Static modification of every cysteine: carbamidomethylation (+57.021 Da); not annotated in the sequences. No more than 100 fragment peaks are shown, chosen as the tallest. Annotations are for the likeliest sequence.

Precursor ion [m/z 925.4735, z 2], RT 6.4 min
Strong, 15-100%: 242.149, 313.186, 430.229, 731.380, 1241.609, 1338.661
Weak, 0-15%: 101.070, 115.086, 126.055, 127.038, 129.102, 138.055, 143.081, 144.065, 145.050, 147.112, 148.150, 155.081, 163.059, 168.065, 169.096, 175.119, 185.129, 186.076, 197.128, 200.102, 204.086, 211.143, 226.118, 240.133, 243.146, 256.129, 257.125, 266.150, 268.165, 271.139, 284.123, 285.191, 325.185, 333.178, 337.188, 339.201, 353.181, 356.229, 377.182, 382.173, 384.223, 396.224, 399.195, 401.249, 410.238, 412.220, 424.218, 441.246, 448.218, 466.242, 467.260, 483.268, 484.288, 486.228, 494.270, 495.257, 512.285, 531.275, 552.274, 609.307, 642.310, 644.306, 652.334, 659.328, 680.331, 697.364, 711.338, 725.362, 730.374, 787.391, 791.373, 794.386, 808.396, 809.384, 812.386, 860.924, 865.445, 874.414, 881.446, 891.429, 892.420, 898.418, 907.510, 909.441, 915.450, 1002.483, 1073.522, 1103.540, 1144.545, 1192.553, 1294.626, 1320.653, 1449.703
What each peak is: 147.112 is y1+; 333.178 is y3+; 430.229 is y4+; 531.275 is y5+; 659.328 is y6+; 730.374 is y7+; 787.391 is y8+; 915.450 is y9+; 1002.483 is y10+; 1073.522 is y11+; 1241.609 is y13+; 1338.661 is y14+; 242.149 is b3+; 313.186 is b4+; 384.223 is b5+; 512.285 is b6+; 129.102 is y1-H2O+; 412.220 is y4-H2O+; 642.310 is y6-NH3+; 898.418 is y9-NH3+; 1320.653 is y14-H2O+; 1449.703 is y15-NH3+; 881.446 is y19-NH3++; 494.270 is b6-H2O+; 495.257 is b6-NH3+; 1103.540 is b13-NH3+; 101.070 is a2+; 285.191 is a4+; 356.229 is a5+; 484.288 is a6+; 115.086 is AA-CO internal; 143.081 is AA internal; 155.081 is PG internal; 169.096 is PA internal; 185.129 is LA internal; 200.102 is AQ internal; 226.118 is QP internal; 240.133 is PAA internal; 256.129 is TPG internal; 257.125 is QGA internal; 266.150 is PPA internal; 271.139 is AAQ internal; 284.123 is PGE internal; 337.188 is PPAA internal; 424.218 is PPAAS internal; 552.274 is PPAASQ internal
Leading candidate: AGLAAQPPAASQGAQTPGEK
Estimated probability: 99%
Also possible: -
Chemical formula: C78H128N24O28
Calculated mass: 1848.9330 Da
Error: -0.3 ppm
Share of listed intensity explained: 64%
Bonds covered: 15 of 19
Precursor neutral mass: 1848.932 Da

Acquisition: Experimental condition: material: cells. The protein sample was treated with trypsin for digestion. Spectra were acquired on Orbitrap Fusion Lumos.